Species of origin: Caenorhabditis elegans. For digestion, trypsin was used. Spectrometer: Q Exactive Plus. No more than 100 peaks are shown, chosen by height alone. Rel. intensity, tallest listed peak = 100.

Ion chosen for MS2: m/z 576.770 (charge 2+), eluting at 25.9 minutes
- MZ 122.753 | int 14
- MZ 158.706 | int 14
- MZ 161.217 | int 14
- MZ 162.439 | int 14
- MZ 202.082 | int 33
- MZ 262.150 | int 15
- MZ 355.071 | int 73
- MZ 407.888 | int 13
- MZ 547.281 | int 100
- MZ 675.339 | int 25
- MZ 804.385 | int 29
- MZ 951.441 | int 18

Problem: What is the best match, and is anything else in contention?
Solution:
1. SNFEQPTSSR 0.99

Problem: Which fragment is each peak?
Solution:
- b2, 202.082
- y2, 262.150
- y5, 547.281
- y6, 675.339
- y7, 804.385
- y8, 951.441